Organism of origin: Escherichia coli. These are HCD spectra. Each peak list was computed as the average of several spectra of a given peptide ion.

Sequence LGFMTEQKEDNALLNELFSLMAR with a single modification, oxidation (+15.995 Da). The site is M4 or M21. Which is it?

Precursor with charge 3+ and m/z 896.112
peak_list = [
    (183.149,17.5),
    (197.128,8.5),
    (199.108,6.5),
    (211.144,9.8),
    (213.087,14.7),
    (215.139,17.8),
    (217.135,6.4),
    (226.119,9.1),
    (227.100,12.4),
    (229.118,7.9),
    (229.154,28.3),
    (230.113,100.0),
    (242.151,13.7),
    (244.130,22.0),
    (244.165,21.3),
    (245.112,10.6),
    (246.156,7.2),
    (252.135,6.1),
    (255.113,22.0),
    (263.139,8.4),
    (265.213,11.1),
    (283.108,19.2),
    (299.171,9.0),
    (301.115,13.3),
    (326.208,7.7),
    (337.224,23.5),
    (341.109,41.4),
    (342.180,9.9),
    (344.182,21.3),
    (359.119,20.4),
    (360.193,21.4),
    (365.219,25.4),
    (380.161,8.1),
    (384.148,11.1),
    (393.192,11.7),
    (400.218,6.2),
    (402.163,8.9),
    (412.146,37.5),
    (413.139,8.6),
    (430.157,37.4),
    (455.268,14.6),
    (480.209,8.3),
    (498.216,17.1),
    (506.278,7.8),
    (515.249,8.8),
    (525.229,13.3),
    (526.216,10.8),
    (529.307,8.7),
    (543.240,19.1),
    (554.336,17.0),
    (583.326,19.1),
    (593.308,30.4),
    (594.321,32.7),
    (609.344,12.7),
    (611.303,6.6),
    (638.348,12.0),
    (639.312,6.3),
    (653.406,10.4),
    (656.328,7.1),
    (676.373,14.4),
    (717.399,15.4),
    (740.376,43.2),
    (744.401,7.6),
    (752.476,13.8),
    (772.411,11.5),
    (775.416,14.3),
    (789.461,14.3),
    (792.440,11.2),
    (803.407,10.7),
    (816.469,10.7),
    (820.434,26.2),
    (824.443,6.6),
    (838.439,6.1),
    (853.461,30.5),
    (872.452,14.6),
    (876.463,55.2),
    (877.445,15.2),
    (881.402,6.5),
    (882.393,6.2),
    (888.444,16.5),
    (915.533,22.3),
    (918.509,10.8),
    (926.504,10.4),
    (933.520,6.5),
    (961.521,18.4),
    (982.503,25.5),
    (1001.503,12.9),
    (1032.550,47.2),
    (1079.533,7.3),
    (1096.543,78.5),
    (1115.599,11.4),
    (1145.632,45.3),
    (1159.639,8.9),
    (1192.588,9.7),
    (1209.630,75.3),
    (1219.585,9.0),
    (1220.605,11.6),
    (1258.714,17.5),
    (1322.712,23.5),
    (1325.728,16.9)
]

Assigned site M21: LGFMTEQKEDNALLNELFSLM[Oxidation]AR. When tested against y6 at 740.376, y9 at 1096.543 and y10 at 1209.630, the placement at M21 holds and the placement at M4 does not.

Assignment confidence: confident
Ion assignments: 246.156 [y2], 299.171 [int. NAL], 301.115 [int. DNA], 341.109 [int. EDN-H2O], 359.119 [int. EDN], 380.161 [int. FMT], 393.192 [y3], 430.157 [int. EDNA], 506.278 [y4], 515.249 [int. EQKE], 529.307 [y5-CH4SO], 593.308 [y5], 676.373 [y6-CH4SO], 740.376 [y6], 789.461 [y7-CH4SO], 803.407 [y14-NH3^2], 853.461 [y7], 918.509 [y8-CH4SO], 982.503 [y8], 1032.550 [y9-CH4SO], 1096.543 [y9], 1145.632 [y10-CH4SO], 1209.630 [y10], 1258.714 [y11-CH4SO], 1322.712 [y11]